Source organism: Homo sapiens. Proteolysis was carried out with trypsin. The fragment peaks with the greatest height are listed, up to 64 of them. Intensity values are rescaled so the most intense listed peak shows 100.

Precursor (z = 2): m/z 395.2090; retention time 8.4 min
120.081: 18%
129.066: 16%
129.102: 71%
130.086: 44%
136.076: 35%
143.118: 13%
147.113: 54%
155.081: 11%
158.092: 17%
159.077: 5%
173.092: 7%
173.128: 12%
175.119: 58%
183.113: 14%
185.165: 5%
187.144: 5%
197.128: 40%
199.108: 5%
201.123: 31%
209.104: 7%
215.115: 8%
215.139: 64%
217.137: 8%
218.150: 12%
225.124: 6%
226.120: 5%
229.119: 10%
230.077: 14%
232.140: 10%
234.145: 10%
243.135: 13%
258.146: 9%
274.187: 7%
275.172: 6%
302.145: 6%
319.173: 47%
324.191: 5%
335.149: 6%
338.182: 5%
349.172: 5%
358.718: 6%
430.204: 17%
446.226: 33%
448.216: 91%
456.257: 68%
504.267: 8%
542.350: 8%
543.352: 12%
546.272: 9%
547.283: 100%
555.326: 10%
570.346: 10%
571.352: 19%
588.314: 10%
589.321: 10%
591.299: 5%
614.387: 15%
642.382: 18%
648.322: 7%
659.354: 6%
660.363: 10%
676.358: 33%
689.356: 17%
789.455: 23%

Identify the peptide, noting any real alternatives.
- EIVESGR: almost certain, 99%

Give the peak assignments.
{"175.12": "y1", "232.14": "y2", "319.17": "y3", "448.22": "y4", "547.28": "y5", "660.36": "y6", "243.14": "b2", "158.09": "y1-NH3", "215.12": "y2-NH3", "302.15": "y3-NH3", "430.20": "y4-H2O", "225.12": "b2-H2O", "324.19": "b3-H2O", "215.14": "a2"}

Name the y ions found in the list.
y1, y2, y3, y4, y5 and y6.